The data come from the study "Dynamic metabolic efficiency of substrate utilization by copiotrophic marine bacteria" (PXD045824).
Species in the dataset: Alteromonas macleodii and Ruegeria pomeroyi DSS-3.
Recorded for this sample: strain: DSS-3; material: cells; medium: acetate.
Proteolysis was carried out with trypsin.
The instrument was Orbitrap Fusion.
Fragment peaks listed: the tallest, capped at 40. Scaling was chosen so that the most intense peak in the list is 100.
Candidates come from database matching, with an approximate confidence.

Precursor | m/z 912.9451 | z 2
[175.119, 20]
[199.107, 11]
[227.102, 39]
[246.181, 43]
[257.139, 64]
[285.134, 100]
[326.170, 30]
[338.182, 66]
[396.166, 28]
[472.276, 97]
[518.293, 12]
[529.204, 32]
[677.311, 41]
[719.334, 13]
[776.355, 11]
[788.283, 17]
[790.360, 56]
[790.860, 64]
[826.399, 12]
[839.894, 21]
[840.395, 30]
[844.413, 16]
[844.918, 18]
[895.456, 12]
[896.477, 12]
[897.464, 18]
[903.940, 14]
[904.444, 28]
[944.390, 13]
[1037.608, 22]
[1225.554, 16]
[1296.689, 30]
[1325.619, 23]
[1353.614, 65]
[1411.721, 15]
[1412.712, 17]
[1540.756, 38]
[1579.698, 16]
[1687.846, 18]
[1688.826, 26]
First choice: HFEDSGDRPALQPEVK [99%]
Modified residues: none; Precursor error: -2.5 ppm; Bonds covered: 10 of 15; Protein: Trigger factor (tig, Q5LR43); Taxon: Ruegeria pomeroyi; Measured neutral mass: 1823.876 Da; Stretches of unproven order: S5-D7, P9-L11, P13-E14
Identified fragments: {"285.134": "b2", "472.276": "y4", "1353.614": "b12", "790.860": "b14++ 13C", "257.139": "a2", "790.360": "b14++", "246.181": "y2", "677.311": "b12++", "227.102": "internal PE", "1540.756": "y14", "529.204": "b4", "326.170": "internal PEV", "1296.689": "y12", "840.395": "b15++ 13C", "396.166": "b3-H2O", "904.444": "precursor-H2O++ 13C", "1325.619": "a12", "1037.608": "y9", "839.894": "b15++", "844.918": "y15++ 13C", "1412.712": "y13 13C", "788.283": "b7", "844.413": "y15++", "1579.698": "b14", "1225.554": "b11", "1411.721": "y13", "903.940": "precursor-H2O++", "944.390": "b8", "199.107": "internal PE-CO"}